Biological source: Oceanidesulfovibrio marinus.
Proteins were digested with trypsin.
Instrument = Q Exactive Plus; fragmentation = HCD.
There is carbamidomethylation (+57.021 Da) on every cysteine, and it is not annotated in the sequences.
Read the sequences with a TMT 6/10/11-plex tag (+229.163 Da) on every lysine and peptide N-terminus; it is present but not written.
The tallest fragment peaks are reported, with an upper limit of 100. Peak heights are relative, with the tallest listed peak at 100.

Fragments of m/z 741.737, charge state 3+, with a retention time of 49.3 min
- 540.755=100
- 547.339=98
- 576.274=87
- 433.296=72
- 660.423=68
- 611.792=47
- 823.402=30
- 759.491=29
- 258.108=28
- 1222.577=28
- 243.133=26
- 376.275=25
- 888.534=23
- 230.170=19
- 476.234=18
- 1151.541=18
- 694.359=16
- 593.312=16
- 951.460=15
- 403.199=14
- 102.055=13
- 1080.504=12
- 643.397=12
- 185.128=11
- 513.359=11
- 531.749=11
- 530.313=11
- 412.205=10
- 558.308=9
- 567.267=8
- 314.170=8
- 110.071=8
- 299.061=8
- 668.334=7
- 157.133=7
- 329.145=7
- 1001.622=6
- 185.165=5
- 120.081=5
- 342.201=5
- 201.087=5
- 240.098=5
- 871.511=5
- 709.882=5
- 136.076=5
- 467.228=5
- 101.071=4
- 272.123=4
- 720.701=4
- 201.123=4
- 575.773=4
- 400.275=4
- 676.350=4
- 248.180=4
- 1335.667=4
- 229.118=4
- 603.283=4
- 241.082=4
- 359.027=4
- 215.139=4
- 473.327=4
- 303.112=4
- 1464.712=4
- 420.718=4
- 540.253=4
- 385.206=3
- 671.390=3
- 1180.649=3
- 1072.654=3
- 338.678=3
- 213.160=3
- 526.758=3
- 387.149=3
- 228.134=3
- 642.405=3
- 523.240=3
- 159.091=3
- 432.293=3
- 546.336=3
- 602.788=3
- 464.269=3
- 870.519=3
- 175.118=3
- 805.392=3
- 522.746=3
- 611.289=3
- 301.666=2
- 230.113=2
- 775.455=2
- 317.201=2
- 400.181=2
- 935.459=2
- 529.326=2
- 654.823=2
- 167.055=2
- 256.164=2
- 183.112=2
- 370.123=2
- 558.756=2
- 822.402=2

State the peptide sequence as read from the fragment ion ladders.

Precursor: m/z 741.737; charge: 3+; neutral mass: 2222.189 Da.

Reading from the C-terminal end, the y series starts at water plus a proton (19.018):
y1 376.275: +357.257 = K(+229.16)
y2 433.296: +57.021 = G
y3 547.339: +114.043 = N
y4 660.423: +113.084 = L/I
y5 759.491: +99.068 = V
y6 888.534: +129.043 = E
y7 1001.622: +113.088 = L/I
y8 1072.654: +71.032 = A
Step from the final y ion to the whole peptide (MH+): 1150.54 = a gap, not read here

b series (read from the N-terminus; start 1.007, a proton):
b1 317.201: +316.194 = S with the terminal +229.16
b2 464.269: +147.068 = F
b3 593.312: +129.043 = E
b4 694.359: +101.047 = T
b5 823.402: +129.043 = E
b6 951.460: +128.058 = Q
b7 1080.504: +129.044 = E
b8 1151.541: +71.037 = A
b9 1222.577: +71.036 = A
b10 1335.667: +113.090 = L/I
b11 1464.712: +129.045 = E

Result: SFETEQEAALEVLNGK, 2222.184 Da (calculated). The ladders do not distinguish L from I.

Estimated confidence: 99%
Fragment assignments:
101.071 → immonium Q
102.055 → immonium E
120.081 → immonium F
157.133 → internal AL-CO
185.128 → internal AL
185.165 → internal VL-CO
201.087 → internal EA
201.123 → internal EV-CO
213.160 → internal VL
215.139 → internal LE-CO
228.134 → internal LN
229.118 → internal EV
230.113 → internal EQ-CO
230.170 → cleaved tag
240.098 → internal EQ-H2O
243.133 → internal LE
256.164 → internal AAL
258.108 → internal EQ
272.123 → internal EAA
314.170 → internal ALE
317.201 → b1
329.145 → internal QEA
342.201 → internal LEV
376.275 → y1
385.206 → internal EAAL
387.149 → internal EQE
400.181 → internal QEAA
433.296 → y2
464.269 → b2
529.326 → y3-H2O
530.313 → y3-NH3
547.339 → y3
593.312 → b3
643.397 → y4-NH3
660.423 → y4
676.350 → b4-H2O
694.359 → b4
759.491 → y5
805.392 → b5-H2O
823.402 → b5
870.519 → y6-H2O
871.511 → y6-NH3
888.534 → y6
951.460 → b6
1001.622 → y7
1072.654 → y8
1080.504 → b7
1151.541 → b8
1222.577 → b9
1335.667 → b10
1464.712 → b11